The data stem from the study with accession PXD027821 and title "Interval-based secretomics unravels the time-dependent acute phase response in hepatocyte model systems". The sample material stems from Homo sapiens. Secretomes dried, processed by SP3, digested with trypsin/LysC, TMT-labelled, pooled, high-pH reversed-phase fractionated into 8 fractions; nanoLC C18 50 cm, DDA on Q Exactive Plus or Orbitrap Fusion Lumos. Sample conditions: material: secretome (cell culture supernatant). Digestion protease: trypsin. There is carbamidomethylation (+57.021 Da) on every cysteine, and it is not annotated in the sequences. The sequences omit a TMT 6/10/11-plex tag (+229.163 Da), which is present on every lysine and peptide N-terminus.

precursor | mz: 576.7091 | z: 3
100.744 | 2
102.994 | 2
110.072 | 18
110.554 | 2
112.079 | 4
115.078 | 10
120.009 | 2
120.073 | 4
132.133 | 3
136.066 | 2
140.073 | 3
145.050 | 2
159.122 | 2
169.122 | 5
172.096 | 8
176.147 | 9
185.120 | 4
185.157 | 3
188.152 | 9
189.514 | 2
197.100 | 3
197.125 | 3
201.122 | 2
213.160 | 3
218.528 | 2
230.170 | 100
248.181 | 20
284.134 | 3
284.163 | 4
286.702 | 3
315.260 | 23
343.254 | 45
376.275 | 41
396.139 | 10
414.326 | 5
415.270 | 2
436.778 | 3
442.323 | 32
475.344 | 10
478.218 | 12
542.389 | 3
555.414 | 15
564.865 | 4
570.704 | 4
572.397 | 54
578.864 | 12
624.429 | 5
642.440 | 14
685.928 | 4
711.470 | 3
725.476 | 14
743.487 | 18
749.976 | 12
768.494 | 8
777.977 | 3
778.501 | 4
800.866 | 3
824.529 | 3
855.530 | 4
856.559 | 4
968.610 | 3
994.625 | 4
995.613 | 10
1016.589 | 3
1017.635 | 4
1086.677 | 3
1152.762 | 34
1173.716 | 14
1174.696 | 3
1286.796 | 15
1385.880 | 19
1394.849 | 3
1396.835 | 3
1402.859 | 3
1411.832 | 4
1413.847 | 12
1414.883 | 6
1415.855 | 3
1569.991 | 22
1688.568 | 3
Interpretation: LVLSTLSGRPVK
Conf.: confident
Theoretical neutral mass: 1727.1075 Da; Cleavages seen: 9 of 11; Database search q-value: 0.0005; Precursor neutral mass: 1727.105 Da; Order taken from the database: S7-R9
Interpreted peaks:
* 376.275 = y1
* 475.344 = y2
* 572.397 = y3
* 286.702 = y3(2+)
* 436.778 = y6(2+)
* 1086.677 = y8
* 1173.716 = y9
* 1286.796 = y10
* 1385.880 = y11
* 343.254 = b1
* 442.323 = b2
* 642.440 = b4
* 743.487 = b5
* 578.864 = b9(2+)
* 711.470 = y4-17
* 768.494 = y5-17
* 855.530 = y6-17
* 968.610 = y7-17
* 624.429 = b4-18
* 725.476 = b5-18
* 315.260 = a1
* 414.326 = a2
* 570.704 = precursor-18(3+)
* 201.122 = int(LS)
* 213.160 = int(VL)
* 230.170 = whole tag